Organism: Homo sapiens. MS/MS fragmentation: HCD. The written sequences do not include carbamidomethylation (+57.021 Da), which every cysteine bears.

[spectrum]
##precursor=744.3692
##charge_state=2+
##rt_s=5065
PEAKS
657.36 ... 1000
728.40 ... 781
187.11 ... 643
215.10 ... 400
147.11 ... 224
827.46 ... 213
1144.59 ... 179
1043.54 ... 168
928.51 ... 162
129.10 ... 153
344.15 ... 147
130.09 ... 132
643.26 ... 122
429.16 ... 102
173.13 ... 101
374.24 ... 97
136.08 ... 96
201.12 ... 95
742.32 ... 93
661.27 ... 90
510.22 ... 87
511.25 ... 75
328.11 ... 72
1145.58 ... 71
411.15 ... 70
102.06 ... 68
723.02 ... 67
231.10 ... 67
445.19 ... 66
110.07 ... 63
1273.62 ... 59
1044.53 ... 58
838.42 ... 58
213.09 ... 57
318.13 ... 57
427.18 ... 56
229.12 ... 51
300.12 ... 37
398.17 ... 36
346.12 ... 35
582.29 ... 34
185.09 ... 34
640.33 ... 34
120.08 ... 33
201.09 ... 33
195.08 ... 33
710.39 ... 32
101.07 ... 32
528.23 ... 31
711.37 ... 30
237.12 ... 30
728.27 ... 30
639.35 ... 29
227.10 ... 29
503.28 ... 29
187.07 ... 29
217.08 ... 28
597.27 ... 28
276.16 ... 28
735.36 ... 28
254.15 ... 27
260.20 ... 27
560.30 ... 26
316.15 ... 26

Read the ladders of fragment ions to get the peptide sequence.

Taking the precursor at m/z 744.3692 with its charge of 2+, we get a neutral mass of 1486.724 Da.

y ladder from the C-terminus, baseline water + proton = 19.018:
y1 147.11: +128.09 = K
y2 260.20: +113.09 = L/I
y3 374.24: +114.04 = N
y4 503.28: +129.04 = E
y6 657.36: +154.08 = maybe G + P; order not shown
y7 728.40: +71.04 = A
y8 827.46: +99.06 = V
y9 928.51: +101.05 = T
y10 1043.54: +115.03 = D
y11 1144.59: +101.05 = T
y12 1273.62: +129.03 = E
Difference between MH+ and the last y ion: 214.11 = maybe D + V; order not shown

Series: b; read from: N-terminus; start: a proton (1.007):
b2 215.10: +214.09 = maybe D + V; order not shown
b3 344.15: +129.05 = E
b4 445.19: +101.04 = T
b6 661.27: +216.08 = maybe D + T, or E + S; order not shown

These singly charged ions give only part of the sequence: <214.09>ETDTVA<154.08>ENLK. Read L as L or I.

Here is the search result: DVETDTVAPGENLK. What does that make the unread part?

214.09 Da is DV, whose residues add up to 214.095.
154.08 Da is PG, whose residues add up to 154.074.
The peptide's calculated mass is 1486.715 Da.

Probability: 0.99
Fragment ions:
E immonium	102.06
y1-H2O	129.10
y1-NH3	130.09
y1	147.11
int(TV-CO)	173.13
int(GE)	187.07
a2	187.11
int(TV)	201.12
int(ET-H2O)	213.09
b2	215.10
int(TD)	217.08
int(VE)	229.12
int(ET)	231.10
y2	260.20
int(TDT-H2O)	300.12
a3	316.15
int(TDT)	318.13
int(ETD-H2O)	328.11
b3	344.15
int(ETD)	346.12
y3	374.24
int(PGEN)	398.17
b4-H2O	427.18
b4	445.19
y4	503.28
int(PGENL)	511.25
y6-H2O	639.35
y6-NH3	640.33
b6-H2O	643.26
y6	657.36
b6	661.27
y7-H2O	710.39
y7-NH3	711.37
y7	728.40
p-H2O²⁺	735.36
b7-H2O	742.32
y8	827.46
y9	928.51
y10	1043.54
y11	1144.59
y12	1273.62